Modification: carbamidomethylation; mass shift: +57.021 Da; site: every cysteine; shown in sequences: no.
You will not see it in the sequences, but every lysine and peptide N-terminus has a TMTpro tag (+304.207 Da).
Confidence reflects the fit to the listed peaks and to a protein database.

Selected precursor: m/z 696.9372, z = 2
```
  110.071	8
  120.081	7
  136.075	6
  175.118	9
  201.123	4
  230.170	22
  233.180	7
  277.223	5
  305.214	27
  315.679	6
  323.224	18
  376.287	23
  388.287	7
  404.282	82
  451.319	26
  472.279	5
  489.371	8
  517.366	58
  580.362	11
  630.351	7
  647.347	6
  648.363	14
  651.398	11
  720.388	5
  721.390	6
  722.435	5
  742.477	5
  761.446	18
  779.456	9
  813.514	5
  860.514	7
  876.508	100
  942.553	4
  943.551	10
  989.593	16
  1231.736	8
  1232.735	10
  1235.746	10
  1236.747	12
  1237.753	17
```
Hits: {"VIPGAAEK": 0.99}
Calculated monoisotopic mass: 1391.8633 Da
Precursor error: -2.5 ppm
Share of listed intensity explained: 65%
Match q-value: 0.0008
Organism: Homo sapiens
Neutral mass: 1391.860 Da
Residues the ladder does not order: none
Ion assignments:
```
  110.071	8 [?]
  120.081	7 [?]
  136.075	6 [?]
  175.118	9 [?]
  201.123	4 [?]
  230.170	22 [?]
  233.180	7 [?]
  277.223	5 [?]
  305.214	27 [whole tag]
  315.679	6 [?]
  323.224	18 [?]
  376.287	23 [a1]
  388.287	7 [?]
  404.282	82 [b1]
  451.319	26 [y1]
  472.279	5 [?]
  489.371	8 [a2]
  517.366	58 [b2]
  580.362	11 [y2]
  630.351	7 [?]
  647.347	6 [?]
  648.363	14 [?]
  651.398	11 [y3]
  720.388	5 [?]
  721.390	6 [?]
  722.435	5 [y4]
  742.477	5 [b5]
  761.446	18 [y5-H2O]
  779.456	9 [y5]
  813.514	5 [b6]
  860.514	7 [?]
  876.508	100 [y6]
  942.553	4 [b7]
  943.551	10 [?]
  989.593	16 [y7]
  1231.736	8 [?]
  1232.735	10 [?]
  1235.746	10 [?]
  1236.747	12 [?]
  1237.753	17 [?]
```

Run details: The analysed material came from Homo sapiens. Enzyme used for proteolysis: trypsin. Recorded with HCD fragmentation (instrument: Orbitrap Exploris 480).